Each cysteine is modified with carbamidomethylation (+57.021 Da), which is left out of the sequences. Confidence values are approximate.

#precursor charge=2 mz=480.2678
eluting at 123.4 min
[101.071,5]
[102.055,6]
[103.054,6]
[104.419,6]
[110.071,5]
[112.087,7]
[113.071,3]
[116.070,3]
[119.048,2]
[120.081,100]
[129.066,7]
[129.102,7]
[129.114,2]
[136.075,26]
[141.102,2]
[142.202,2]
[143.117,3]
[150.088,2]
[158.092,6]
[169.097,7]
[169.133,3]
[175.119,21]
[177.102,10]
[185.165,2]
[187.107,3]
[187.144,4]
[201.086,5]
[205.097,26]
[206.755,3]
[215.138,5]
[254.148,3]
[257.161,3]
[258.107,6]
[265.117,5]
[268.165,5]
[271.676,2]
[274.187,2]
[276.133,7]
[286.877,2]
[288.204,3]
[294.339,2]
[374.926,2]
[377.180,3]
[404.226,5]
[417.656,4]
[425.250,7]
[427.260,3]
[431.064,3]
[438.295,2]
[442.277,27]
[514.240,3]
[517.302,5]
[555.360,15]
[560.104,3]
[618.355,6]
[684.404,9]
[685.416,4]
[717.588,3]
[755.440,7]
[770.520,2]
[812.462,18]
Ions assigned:
175.119: y1 +R
274.187: y2 +V
442.277: y4 +PA
555.360: y5 +L
684.404: y6 +E
755.440: y7 +A
812.462: y8 +G
205.097: b2 +FG
276.133: b3 +A
158.092: y1-NH3
257.161: y2-NH3
425.250: y4-NH3
177.102: a2
101.071: internal GA-CO
129.066: internal GA
141.102: internal PA-CO
169.097: internal PA
201.086: internal AE
258.107: internal GAE
268.165: internal PAV
102.055: imm(E)
112.087: imm(R-NH3)
120.081: imm(F)
129.114: imm(R)
Proposed peptide: FGAELPAVR [0.99]
Modifications: none
Elemental formula: C44H70N12O12
Calculated monoisotopic mass: 958.5236 Da
Mass error: -2.7 ppm
Intensity explained: 67%
Species: Bordetella bronchiseptica
Order not shown by the fragments: P6-A7

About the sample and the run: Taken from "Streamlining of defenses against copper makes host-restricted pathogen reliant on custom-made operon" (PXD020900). Taxonomy: Bordetella bronchiseptica. French press lysis; ultracentrifugation into soluble and insoluble fractions; short SDS-PAGE stacking, one gel slice per sample, in-gel trypsin digestion; nanoLC C18 500 mm, 170 min gradient; Q Exactive HCD top-15 DDA. The sample: material: cells; medium: Stainer-Scholte medium. Proteolytic enzyme: trypsin. Instrument used: Q Exactive.